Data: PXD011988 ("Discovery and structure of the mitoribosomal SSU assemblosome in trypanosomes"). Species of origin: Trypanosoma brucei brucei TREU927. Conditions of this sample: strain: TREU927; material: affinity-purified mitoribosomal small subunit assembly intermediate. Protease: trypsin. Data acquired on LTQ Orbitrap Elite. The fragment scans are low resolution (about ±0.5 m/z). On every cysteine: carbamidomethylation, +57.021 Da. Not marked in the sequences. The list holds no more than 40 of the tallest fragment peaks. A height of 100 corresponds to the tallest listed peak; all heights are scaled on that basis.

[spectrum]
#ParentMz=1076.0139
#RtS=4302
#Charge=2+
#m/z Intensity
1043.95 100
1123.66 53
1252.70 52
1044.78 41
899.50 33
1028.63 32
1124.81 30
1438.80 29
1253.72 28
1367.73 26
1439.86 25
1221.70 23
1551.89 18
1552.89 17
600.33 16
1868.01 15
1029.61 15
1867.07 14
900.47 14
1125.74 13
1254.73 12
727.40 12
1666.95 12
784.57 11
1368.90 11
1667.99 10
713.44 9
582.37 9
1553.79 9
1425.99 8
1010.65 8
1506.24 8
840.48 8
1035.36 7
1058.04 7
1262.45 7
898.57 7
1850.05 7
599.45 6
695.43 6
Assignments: y4+ at 599.45; y5+ at 727.40; y6+ at 840.48; y8+ at 1123.66; y9+ at 1252.70; y10+ at 1367.73; y11+ at 1438.80; y12+ at 1551.89; y15+ at 1867.07; b5+ at 600.33; b6+ at 713.44; b7+ at 784.57; b8+ at 899.50; b9+ at 1028.63; b13+ at 1552.89; y15-NH3+ at 1850.05; b6-H2O+ at 695.43; b9-H2O+ at 1010.65; b15-H2O++ at 898.57; b5-H2O+ or y4-NH3+ at 582.37; y13+ or b14+ at 1666.95; b8+ isotope at 900.47; b9+ isotope at 1029.61; y8+ isotope at 1124.81; y9+ isotope at 1253.72; y10+ isotope at 1368.90; y11+ isotope at 1439.86; b13+ isotope at 1553.79; y15+ isotope at 1868.01
Proposed sequence: HFSLDIADEPWLQNFYR - 0.99
Modified residues: none | Theoretical neutral mass: 2150.0221 Da | Intensity explained: 69% | Cleavages seen: 9 of 16 | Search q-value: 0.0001 | Order not shown by the fragments: H1-F2, S3-D5, P10-W11, N14-R17